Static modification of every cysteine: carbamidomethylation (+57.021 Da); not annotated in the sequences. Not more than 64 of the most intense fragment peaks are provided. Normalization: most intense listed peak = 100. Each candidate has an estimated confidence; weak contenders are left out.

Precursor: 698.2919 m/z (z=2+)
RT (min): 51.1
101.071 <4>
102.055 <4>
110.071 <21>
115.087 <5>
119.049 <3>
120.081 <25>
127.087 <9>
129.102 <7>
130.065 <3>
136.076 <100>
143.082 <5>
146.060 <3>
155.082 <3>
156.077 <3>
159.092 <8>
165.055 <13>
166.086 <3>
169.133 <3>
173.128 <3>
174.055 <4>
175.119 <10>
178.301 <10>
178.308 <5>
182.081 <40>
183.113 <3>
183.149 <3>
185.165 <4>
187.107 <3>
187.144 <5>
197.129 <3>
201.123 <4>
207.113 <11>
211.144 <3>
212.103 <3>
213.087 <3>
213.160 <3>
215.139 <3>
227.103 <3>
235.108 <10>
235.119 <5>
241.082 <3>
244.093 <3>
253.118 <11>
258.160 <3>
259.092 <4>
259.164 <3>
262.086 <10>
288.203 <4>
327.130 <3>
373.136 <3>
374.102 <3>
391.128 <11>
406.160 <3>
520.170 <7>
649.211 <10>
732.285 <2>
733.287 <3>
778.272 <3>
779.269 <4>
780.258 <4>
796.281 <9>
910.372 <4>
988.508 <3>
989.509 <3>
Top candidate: M(ox)NEEEFIYAAY (confidence 99%)
Explained intensity: 57%
Cleavages seen: 7 of 10
Neutral mass: 1394.569 Da
Annotation:
imm. E: 102.055
int(AA-CO): 115.087
imm. F: 120.081
imm. Y: 136.076
int(AA): 143.082
y1: 182.081
y2-H2O: 235.108
int(EE-H2O): 241.082
int(NE): 244.093
y2: 253.118
int(EE): 259.092
b2: 262.086
b3-CH4SO: 327.130
int(NEE): 373.136
b3-NH3: 374.102
b3: 391.128
int(EEF): 406.160
b4: 520.170
b5: 649.211
b6-CH4SO: 732.285
b6-H2O: 778.272
b6: 796.281

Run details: The sample was obtained from Scylla paramamosain. Digested with trypsin. Run on Orbitrap Fusion Lumos, fragmented with HCD.